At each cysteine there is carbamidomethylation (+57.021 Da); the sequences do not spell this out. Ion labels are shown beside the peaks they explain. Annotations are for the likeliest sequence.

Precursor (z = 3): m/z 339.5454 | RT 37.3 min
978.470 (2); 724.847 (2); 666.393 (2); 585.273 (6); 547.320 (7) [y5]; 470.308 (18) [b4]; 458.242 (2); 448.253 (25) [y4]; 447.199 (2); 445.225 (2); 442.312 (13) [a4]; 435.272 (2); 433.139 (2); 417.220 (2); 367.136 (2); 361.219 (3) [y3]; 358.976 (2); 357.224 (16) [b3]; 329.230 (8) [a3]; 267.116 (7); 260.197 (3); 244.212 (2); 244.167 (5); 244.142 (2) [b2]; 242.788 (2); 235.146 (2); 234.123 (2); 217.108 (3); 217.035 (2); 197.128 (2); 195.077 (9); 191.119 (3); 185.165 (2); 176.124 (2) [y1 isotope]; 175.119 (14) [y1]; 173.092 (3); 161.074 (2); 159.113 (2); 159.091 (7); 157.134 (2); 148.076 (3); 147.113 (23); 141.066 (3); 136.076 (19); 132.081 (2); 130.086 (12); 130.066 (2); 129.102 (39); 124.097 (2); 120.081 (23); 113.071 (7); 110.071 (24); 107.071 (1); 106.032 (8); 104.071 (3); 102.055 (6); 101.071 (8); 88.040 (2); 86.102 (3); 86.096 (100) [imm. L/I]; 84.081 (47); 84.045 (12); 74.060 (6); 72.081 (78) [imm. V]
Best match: RSLIVSSVR
Probability correct: 98%
Elemental formula: C43H81N15O13; Error: +0.5 ppm; Matched intensity: 46%; Backbone bonds with an ion: 6 of 8; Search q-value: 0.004; Protein: Lysine--tRNA ligase (lysS, P56126); Position in protein: 176-184; Taxon: Helicobacter pylori; Neutral mass: 1015.614 Da; Stretches of unproven order: R1-S2, S7-V8

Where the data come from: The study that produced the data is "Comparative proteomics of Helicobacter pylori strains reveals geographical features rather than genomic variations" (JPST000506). The sample: organism: Helicobacter pylori. Protease for the digest: trypsin.